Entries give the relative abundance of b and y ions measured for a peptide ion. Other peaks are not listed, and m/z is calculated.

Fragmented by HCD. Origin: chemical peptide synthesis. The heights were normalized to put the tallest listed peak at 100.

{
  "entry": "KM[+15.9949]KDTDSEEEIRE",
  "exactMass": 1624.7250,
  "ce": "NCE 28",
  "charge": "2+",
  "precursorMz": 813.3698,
  "mz": [276.138, 417.246, 675.805, 735.334, 749.322, 804.373, 891.405, 1107.480, 1222.507, 1350.602],
  "intensity": [33, 33, 33, 17, 100, 67, 33, 33, 33, 33],
  "ann": ["b2", "y3", "y11^2", "b6", "y12^2", "y6", "y7", "y9", "y10", "y11"]
}

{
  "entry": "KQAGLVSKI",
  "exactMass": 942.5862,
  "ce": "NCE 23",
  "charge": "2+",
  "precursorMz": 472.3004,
  "mz": [132.102, 257.161, 260.197, 328.198, 347.229, 385.219, 406.753, 408.253, 446.297, 498.303, 559.381, 597.372, 616.403, 684.404, 687.440, 812.499, 815.499],
  "intensity": [20, 12, 29, 12, 37, 4, 45, 8, 14, 24, 4, 100, 18, 94, 80, 33, 90],
  "ann": ["y1", "b2", "y2", "b3", "y3", "b4", "b8^2", "y8^2", "y4", "b5", "y5", "b6", "y6", "b7", "y7", "b8", "y8"]
}

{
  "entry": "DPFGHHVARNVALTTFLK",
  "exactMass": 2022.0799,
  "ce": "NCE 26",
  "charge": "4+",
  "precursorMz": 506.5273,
  "mz": [147.113, 213.087, 254.660, 260.197, 346.151, 360.155, 407.265, 410.876, 434.555, 490.624, 508.313, 536.311, 554.236, 555.318, 604.341, 609.361, 615.810, 617.369, 636.692, 651.329, 666.904, 707.871, 722.445, 735.433, 758.394],
  "intensity": [11, 11, 1, 6, 2, 2, 6, 1, 8, 20, 10, 12, 1, 29, 100, 19, 5, 13, 19, 18, 19, 4, 10, 12, 2],
  "ann": ["y1", "b2", "y4^2", "y2", "b6^2", "b3", "y3", "b11^3", "b12^3", "y13^3", "y4", "y14^3", "b5", "y15^3", "y16^3", "y5", "b11^2", "y11^2", "y17^3", "b12^2", "y12^2", "b13^2", "y6", "y13^2", "b14^2"]
}